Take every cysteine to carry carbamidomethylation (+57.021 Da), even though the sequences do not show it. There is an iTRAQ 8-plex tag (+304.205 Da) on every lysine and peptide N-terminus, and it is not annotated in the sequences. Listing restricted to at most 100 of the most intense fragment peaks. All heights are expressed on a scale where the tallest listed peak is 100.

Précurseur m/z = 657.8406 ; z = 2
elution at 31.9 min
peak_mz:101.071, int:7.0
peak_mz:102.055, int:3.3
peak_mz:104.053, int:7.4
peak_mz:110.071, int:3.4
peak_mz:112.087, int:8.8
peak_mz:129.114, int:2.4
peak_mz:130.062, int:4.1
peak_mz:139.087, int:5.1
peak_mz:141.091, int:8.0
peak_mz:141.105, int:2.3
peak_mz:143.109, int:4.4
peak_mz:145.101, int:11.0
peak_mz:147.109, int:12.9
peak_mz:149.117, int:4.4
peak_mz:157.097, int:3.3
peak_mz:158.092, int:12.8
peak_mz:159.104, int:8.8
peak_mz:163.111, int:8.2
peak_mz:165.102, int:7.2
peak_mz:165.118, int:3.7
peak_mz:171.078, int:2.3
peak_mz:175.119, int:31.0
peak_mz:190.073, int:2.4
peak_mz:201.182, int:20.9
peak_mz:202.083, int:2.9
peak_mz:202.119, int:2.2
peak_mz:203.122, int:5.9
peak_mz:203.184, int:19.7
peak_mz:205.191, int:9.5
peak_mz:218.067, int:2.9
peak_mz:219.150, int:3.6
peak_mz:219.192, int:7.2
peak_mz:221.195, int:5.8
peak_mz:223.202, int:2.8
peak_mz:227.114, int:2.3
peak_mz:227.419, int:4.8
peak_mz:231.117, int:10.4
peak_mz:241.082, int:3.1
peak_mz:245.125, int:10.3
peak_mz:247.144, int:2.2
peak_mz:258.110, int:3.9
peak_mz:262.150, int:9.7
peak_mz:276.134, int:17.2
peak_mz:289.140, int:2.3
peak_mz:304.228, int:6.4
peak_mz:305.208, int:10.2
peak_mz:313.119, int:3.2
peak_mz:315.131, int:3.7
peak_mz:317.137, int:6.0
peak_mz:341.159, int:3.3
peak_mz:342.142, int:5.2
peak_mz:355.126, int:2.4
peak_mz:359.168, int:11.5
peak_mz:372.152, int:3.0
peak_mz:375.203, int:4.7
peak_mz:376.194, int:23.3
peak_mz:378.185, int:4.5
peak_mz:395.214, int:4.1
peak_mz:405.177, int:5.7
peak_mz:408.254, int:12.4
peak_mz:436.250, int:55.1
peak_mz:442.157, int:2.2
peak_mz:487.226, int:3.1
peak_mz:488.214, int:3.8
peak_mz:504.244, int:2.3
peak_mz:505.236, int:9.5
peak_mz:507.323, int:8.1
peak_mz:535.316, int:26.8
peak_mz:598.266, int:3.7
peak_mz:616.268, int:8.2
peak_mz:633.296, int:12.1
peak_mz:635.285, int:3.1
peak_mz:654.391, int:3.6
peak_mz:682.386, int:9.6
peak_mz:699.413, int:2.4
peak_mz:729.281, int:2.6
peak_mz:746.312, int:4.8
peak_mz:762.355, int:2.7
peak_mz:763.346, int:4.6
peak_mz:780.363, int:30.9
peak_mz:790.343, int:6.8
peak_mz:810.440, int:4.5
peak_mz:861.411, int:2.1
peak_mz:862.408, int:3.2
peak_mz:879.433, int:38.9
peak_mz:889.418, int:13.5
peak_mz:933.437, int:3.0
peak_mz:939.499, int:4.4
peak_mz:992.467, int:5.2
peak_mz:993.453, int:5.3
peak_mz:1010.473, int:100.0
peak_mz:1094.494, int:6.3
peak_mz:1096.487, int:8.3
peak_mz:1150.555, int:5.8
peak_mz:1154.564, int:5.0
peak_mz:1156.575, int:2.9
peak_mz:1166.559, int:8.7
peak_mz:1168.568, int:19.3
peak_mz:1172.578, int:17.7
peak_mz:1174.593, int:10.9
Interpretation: MVFQENSR [confident]
Chemical formula: C49[13C]7H91N16[15N]O17S
Share of listed intensity explained: 43%
Backbone bonds with an ion: 7 of 7
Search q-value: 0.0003
Stretches of unproven order: none
Assignments: b1 436.250; y7 879.433; y1 175.119; y6 780.363; b2 535.316; y3 376.194; y1-NH3 158.092; a1 408.254; y5 633.296; y3-NH3 359.168; y2-NH3 245.125; y2 262.150; b3 682.386; y4 505.236; R-NH3 immonium 112.087; y5-NH3 616.268; a2 507.323; M immonium 104.053; Q immonium 101.071; int FQE 405.177; int VFQ 375.203; y6-NH3 763.346; b4 810.440; b5 939.499; y4-NH3 488.214; a3 654.391; E immonium 102.055; y7-NH3 862.408; y4-H2O 487.226; int QEN 372.152; y6-H2O 762.355; R immonium 129.114; int VFQE 504.244; y7-H2O 861.411

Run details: Material from Capra hircus was analysed. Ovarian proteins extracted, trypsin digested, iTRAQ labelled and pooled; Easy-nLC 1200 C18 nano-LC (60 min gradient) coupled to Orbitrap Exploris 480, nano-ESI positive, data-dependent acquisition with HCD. Experimental condition: strain: Anhui white goat; material: ovary; itraq mix: prepubertal and pubertal ovaries. Proteolytic enzyme: trypsin.